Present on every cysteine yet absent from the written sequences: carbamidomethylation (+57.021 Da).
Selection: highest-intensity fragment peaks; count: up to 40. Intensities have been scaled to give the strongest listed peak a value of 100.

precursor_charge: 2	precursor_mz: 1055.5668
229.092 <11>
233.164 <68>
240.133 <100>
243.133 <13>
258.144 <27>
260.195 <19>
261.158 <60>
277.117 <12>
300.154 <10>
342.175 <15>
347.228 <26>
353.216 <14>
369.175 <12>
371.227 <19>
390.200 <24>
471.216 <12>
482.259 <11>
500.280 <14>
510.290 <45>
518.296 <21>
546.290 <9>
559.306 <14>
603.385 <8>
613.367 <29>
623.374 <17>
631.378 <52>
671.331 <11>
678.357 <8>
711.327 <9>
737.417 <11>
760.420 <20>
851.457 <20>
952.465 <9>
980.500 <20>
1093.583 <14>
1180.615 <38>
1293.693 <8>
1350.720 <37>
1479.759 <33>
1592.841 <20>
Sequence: LFEKIEGLSIENNIYSIK - 99%
Mods: none
Chemical formula: C97H156N22O30
Mass error: -7.9 ppm
Matched intensity: 92%
Bond coverage: 15 of 17
Protein match: GCN5-related N-acetyltransferase (Fjoh_4884, A5FA95)
Peak assignments:
m/z 260.195: y2
m/z 347.228: y3
m/z 510.290: y4
m/z 623.374: y5
m/z 737.417: y6
m/z 851.457: y7
m/z 980.500: y8
m/z 1093.583: y9
m/z 1180.615: y10
m/z 1293.693: y11
m/z 1350.720: y12
m/z 1479.759: y13
m/z 1592.841: y14
m/z 261.158: b2
m/z 390.200: b3
m/z 518.296: b4
m/z 631.378: b5
m/z 760.420: b6
m/z 500.280: b4-H2O
m/z 613.367: b5-H2O
m/z 678.357: b12-H2O++
m/z 233.164: a2
m/z 603.385: a5
m/z 229.092: NN internal
m/z 240.133: EK-H2O internal
m/z 243.133: IE internal
m/z 258.144: EK internal
m/z 277.117: FE internal
m/z 300.154: IEG internal
m/z 342.175: NNI internal
m/z 353.216: EKI-H2O internal
m/z 371.227: EKI internal
m/z 471.216: IENN internal

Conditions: The origin of the sample is Flavobacterium johnsoniae UW101. Experimental condition: strain: UW101; material: soluble fraction; extract: SDS-PAGE gel bands, trypsin digest. Enzyme used for proteolysis: trypsin. Data acquired on Orbitrap Fusion Lumos.